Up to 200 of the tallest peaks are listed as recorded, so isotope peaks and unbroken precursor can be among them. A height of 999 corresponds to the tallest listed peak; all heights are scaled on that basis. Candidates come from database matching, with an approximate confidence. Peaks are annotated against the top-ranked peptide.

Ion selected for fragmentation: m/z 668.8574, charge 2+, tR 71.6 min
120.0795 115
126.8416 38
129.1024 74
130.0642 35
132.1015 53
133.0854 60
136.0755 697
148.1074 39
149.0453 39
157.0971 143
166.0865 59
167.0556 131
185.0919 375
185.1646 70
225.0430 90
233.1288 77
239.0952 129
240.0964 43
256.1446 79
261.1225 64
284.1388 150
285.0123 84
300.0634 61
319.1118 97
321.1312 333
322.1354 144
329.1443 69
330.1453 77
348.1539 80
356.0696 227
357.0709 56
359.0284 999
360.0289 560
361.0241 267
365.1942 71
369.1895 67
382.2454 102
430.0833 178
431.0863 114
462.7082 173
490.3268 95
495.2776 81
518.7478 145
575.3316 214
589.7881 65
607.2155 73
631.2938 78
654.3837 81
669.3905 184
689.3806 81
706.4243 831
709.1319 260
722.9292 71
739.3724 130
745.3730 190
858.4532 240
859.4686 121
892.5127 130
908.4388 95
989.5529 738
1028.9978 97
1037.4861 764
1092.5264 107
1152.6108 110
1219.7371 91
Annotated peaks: 132.1015 (y1), 136.0755 (immonium Y), 157.0971 (a2), 185.0919 (b2), 330.1453 (b3-18), 348.1539 (b3), 365.1942 (internal LNH), 382.2454 (y3), 495.2776 (y8^2), 575.3316 (internal PLNHI), 631.2938 (b5), 706.4243 (y6), 745.3730 (internal PWPLNH), 892.5127 (y7), 989.5529 (y8), 1092.5264 (b9), 1152.6108 (y9)
Proposed peptide: SPYPWPLNHIL
Reliability: 0.99
Close rivals: none
Mods: none
Formula: C66H93N15O15
Theoretical neutral mass: 1335.6976 Da
Precursor error: +2.0 ppm
Bonds covered: 7 of 10
Source protein: Metaxin-2 (MTX2, O75431)
Residues: 147-157
Protein's organism: Homo sapiens
Measured neutral mass: 1335.700 Da

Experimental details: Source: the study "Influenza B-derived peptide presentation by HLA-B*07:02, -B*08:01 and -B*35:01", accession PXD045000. Sampled organism(s): Homo sapiens. Data were acquired on peptides that had not been treated with a protease. MS used: Q Exactive.